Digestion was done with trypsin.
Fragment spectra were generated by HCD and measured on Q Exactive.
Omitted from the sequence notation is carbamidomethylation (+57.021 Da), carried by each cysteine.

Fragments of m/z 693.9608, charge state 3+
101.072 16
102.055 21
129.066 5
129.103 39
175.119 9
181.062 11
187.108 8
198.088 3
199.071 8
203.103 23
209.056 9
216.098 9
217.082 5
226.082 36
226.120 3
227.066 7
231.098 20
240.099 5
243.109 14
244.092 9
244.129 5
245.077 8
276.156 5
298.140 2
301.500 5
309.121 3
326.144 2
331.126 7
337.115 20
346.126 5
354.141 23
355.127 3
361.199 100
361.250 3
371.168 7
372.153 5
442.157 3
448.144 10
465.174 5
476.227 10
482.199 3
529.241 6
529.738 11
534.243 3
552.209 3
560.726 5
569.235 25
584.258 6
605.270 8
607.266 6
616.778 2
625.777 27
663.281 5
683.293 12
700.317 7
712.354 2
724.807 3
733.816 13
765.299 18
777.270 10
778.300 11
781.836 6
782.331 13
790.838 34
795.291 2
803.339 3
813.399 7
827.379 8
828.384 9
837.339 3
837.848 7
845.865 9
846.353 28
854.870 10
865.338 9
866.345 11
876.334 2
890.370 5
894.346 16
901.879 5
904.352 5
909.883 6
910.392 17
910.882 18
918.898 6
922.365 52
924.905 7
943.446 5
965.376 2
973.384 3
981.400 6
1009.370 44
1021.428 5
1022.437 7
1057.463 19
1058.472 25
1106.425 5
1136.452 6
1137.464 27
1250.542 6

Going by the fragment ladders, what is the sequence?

The precursor is at m/z 693.9608, its charge is 3+, and its neutral mass is 2078.861 Da.

y-ion series, C-terminus onward, starting at 19.018 (water plus a proton):
y1 175.119: +156.101 = R
y2 361.199: +186.080 = W
y3 476.227: +115.028 = D
y4 605.270: +129.043 = E
y5 765.299: +160.029 = C(+57.02)
y6 894.346: +129.047 = E
y7 1009.370: +115.024 = D
y8 1137.464: +128.094 = K
y9 1250.542: +113.078 = L/I
Mass difference, last y ion to MH+: 829.33 = a stretch of undetermined residues

Stepping through the b ions from the N-terminus, beginning from a proton (1.007):
b2 244.092: +243.085 = a gap consistent with D + Q, or E + N, or G + W
b3 372.153: +128.061 = Q

The complement of y 1250.542 lies 458.18 from b 372.153: a stretch of undetermined residues

These singly charged ions give only part of the sequence: [243.085 Da]Q[458.18 Da]LKDECEDWR. Mass does not tell L from I, so L stands for either.

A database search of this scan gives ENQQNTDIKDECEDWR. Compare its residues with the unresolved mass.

243.085 = EN (calculated 243.086)
458.18 = QNTD (calculated 458.176)
The whole peptide comes to 2078.860 Da, against 2078.861 measured.

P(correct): 0.99
What each peak is:
ion	m/z
y2	361.199
y7	1009.370
b2-H2O	226.082
y12²⁺	790.838
y13-NH3²⁺	846.353
y9²⁺	625.777
y8	1137.464
y8²⁺	569.235
b3-H2O	354.141
a1	102.055
y5	765.299
y14-NH3²⁺	910.392
y6	894.346
Q immonium	101.072
int(NQ)	243.109
y12-NH3²⁺	782.331
y11²⁺	733.816
y10²⁺	683.293
y3	476.227
y13²⁺	854.870
y1	175.119
y13-H2O²⁺	845.865
a2	216.098
b2	244.092
int(TD-H2O)	199.071
int(DE)	245.077
y4	605.270
int(NQQ)	371.168
int(NTD)	331.126
b2-NH3	227.066
y14²⁺	918.898
y9	1250.542
y14-H2O²⁺	909.883
y12-H2O²⁺	781.836
int(KD)	244.129
y8-NH3²⁺	560.726
b3	372.153
int(TD)	217.082
y11-H2O²⁺	724.807
b4-H2O	482.199
b3-NH3	355.127
y9-H2O²⁺	616.778
y6-H2O	876.334
Likely interfering peptide: TEDKPEIEDVGSDEEEEK (3+, m/z 693.30): b2 231.098, y2 276.156, b3 346.126, y4 534.243, y5 663.281, b6 700.317, b7 813.399, y7 865.338, y8 922.365, y9 1021.428